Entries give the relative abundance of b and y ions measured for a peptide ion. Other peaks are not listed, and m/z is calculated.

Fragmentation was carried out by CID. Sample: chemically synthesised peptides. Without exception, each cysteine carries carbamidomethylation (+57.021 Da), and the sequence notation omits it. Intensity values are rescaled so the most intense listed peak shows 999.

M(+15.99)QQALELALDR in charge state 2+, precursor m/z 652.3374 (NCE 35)
276.101|280 "b2"
290.146|210 "y2"
403.230|470 "y3"
404.160|450 "b3"
474.267|799 "y4"
475.197|529 "b4"
514.790|30 "y9²⁺"
578.820|20 "y10²⁺"
587.351|669 "y5"
588.281|539 "b5"
716.394|929 "y6"
717.324|569 "b6"
829.478|879 "y7"
830.408|569 "b7"
900.515|999 "y8"
901.445|729 "b8"
1014.529|190 "b9"
1028.573|819 "y9"
1129.556|70 "b10"
1156.632|50 "y10"

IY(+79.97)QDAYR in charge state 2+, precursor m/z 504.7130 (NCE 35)
175.119|60 "y1"
338.182|180 "y2"
357.121|639 "b2"
409.219|300 "y3"
485.180|160 "b3"
524.246|320 "y4"
600.207|170 "b4"
652.305|999 "y5"
671.244|60 "b5"
834.307|30 "b6"
895.335|400 "y6"

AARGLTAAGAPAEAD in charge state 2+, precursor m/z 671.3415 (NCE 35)
299.183|20 "b3"
334.124|20 "y3"
469.288|80 "b5"
502.214|809 "y5"
504.783|40 "b12²⁺"
569.304|320 "b13²⁺"
570.336|60 "b6"
573.251|50 "y6"
600.304|20 "y13²⁺"
604.823|270 "b14²⁺"
630.273|110 "y7"
641.373|100 "b7"
701.310|80 "y8"
712.410|170 "b8"
769.432|70 "b9"
772.347|40 "y9"
840.469|999 "b10"
873.395|40 "y10"
1008.559|60 "b12"
1043.500|10 "y12"
1137.601|30 "b13"

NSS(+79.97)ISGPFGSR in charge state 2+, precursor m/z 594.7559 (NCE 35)
175.119|20 "y1"
202.082|60 "b2"
262.151|30 "y2"
282.150|20 "y5²⁺"
319.172|110 "y3"
354.177|10 "y7²⁺"
369.081|70 "b3"
410.719|20 "y8²⁺"
466.241|60 "y4"
482.165|60 "b4"
494.218|50 "y9²⁺"
537.734|180 "y10²⁺"
563.294|270 "y5"
569.197|170 "b5"
620.315|450 "y6"
626.218|10 "b6"
707.347|999 "y7"
723.271|20 "b7"
820.431|150 "y8"
870.339|20 "b8"
927.361|20 "b9"
987.430|150 "y9"
1014.393|20 "b10"

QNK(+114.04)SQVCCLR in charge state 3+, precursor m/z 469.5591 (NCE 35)
175.119|50 "y1"
224.620|30 "y3²⁺"
243.109|30 "b2"
286.643|30 "b4²⁺"
288.203|50 "y2"
304.636|320 "y4²⁺"
350.672|30 "b5²⁺"
354.170|310 "y5²⁺"
400.206|130 "b6²⁺"
418.199|70 "y6²⁺"
448.234|330 "y3"
461.715|50 "y7²⁺"
480.222|10 "b7²⁺"
485.247|20 "b3"
572.279|40 "b4"
582.784|70 "y8²⁺"
608.264|999 "y4"
616.779|20 "b9²⁺"
639.806|30 "y9²⁺"
700.337|20 "b5"
707.333|310 "y5"
799.406|10 "b6"

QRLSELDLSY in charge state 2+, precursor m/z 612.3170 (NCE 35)
182.081|90 "y1"
269.113|390 "y2"
285.167|30 "b2"
364.208|20 "b6²⁺"
382.197|70 "y3"
398.251|20 "b3"
421.722|70 "b7²⁺"
478.264|210 "b8²⁺"
485.283|50 "b4"
497.224|110 "y4"
521.780|999 "b9²⁺"
727.410|170 "b6"
739.351|30 "y6"
826.383|20 "y7"
842.437|220 "b7"
939.467|60 "y8"
955.521|629 "b8"
1042.553|190 "b9"

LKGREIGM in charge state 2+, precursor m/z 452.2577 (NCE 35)
150.058|50 "y1"
207.080|50 "y2"
242.186|80 "b2"
320.164|20 "y3"
349.221|140 "b6²⁺"
377.732|170 "b7²⁺"
395.716|509 "y7²⁺"
584.352|70 "b5"
605.308|20 "y5"
662.329|999 "y6"
697.436|110 "b6"
754.457|70 "b7"
790.424|50 "y7"

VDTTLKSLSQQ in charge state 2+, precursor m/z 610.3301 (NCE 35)
215.103|54 "b2"
275.135|54 "y2"
316.150|81 "b3"
329.692|54 "b6²⁺"
345.693|27 "y6²⁺"
362.167|324 "y3"
373.208|54 "b7²⁺"
402.235|27 "y7²⁺"
417.198|54 "b4"
429.750|54 "b8²⁺"
452.759|54 "y8²⁺"
473.266|54 "b9²⁺"
475.251|54 "y4"
503.282|297 "y9²⁺"
530.282|486 "b5"
537.295|351 "b10²⁺"
560.796|702 "y10²⁺"
562.283|810 "y5"
658.377|270 "b6"
690.378|675 "y6"
745.409|189 "b7"
803.462|351 "y7"
858.493|999 "b8"
904.510|189 "y8"
945.525|270 "b9"
1005.557|162 "y9"
1073.584|810 "b10"
1120.584|27 "y10"

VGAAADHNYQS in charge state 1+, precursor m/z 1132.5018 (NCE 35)
397.172|30 "y3"
485.235|10 "b6"
622.294|120 "b7"
648.274|160 "y5"
736.337|150 "b8"
763.301|90 "y6"
834.338|50 "y7"
899.401|390 "b9"
905.375|60 "y8"
976.412|70 "y9"
1027.459|999 "b10"
1033.433|20 "y10"